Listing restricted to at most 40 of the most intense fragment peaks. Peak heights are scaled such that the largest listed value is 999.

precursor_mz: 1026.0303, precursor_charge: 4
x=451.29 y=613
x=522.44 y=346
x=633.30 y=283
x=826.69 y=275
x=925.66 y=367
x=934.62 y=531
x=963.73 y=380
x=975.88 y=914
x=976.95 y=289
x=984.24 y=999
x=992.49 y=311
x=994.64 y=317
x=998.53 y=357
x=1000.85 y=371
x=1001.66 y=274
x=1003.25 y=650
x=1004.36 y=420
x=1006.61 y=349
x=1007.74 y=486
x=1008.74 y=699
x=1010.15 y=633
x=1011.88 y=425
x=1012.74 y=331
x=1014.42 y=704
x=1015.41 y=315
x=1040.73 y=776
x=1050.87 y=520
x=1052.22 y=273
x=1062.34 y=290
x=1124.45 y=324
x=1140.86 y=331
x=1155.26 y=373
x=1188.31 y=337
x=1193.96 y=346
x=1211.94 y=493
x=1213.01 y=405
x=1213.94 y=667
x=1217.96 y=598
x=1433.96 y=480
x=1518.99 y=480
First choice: (tmtpro)-SGTHGPADDPLADISEVLNTDDDILGIISDDLAK(tmtpro) - high
Modifications: a TMTpro tag on the N-terminus and a TMTpro tag on K34 | Monoisotopic mass: 4100.0934 Da | Intensity explained: 25% | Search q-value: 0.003 | Protein: Histone-lysine N-methyltransferase 2C (KMT2C, Q8NEZ4) | Residues: 1421-1454 | Taxon: Homo sapiens | Neutral mass: 4100.092 Da | Stretches of unproven order: S1-I14, S15-E16, N19-L25, G26-I27, I28-L32
Explained peaks: b17^2 984.24; b18^2 1040.73; y1 451.29; b16^2 934.62; b25^2 1433.96; b27^2 1518.99; y2 522.44; b14^2 826.69

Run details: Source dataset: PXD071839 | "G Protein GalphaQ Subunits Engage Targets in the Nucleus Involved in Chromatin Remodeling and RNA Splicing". This one is from Homo sapiens. The sample was digested using trypsin. Measured on Orbitrap Fusion (CID). MS2 resolution: low (0.5 m/z tolerance).